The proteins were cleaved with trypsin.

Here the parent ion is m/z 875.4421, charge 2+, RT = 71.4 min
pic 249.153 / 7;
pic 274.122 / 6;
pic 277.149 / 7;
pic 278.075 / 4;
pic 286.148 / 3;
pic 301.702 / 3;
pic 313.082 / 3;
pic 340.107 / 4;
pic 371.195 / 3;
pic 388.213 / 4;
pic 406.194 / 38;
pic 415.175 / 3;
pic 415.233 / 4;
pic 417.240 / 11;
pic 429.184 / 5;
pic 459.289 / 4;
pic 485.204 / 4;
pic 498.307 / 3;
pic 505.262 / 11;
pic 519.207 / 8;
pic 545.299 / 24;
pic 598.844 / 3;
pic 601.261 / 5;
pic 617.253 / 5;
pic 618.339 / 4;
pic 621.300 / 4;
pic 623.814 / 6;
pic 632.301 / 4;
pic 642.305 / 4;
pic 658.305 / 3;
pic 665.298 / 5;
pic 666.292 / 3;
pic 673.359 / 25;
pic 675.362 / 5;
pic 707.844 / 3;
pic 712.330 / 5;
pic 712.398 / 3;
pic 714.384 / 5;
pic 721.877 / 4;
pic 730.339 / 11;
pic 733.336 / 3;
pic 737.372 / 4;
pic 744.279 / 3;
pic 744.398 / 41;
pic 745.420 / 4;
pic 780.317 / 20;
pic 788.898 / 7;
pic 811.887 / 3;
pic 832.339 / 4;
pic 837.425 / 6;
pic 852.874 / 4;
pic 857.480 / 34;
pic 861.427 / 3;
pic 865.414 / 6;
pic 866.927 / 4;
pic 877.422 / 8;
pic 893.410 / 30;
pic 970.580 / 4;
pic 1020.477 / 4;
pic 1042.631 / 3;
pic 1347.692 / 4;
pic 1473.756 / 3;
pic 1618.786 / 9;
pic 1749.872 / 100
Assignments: 286.148 = y_2-H2O, 406.194 = b_3, 417.240 = y_3, 505.262 = b_4, 545.299 = y_4, 665.298 = b_5, 673.359 = y_5, 737.372 = y_12++, 744.398 = y_6, 780.317 = b_6, 857.480 = y_7, 866.927 = prec-NH3++, 893.410 = b_7, 970.580 = y_8, 1473.756 = y_12, 1618.786 = y_13-H2O, 1749.872 = prec
Sequence: LYEVC[Carbamidomethyl]DILAQQLER (confidence 0.99)
Calculated mass: 1748.8767 Da
Mass error: -4.0 ppm
Bond coverage: 10 of 13
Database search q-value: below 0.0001
Neutral mass: 1748.870 Da
Order not shown by the fragments: L1-Y2, L12-R14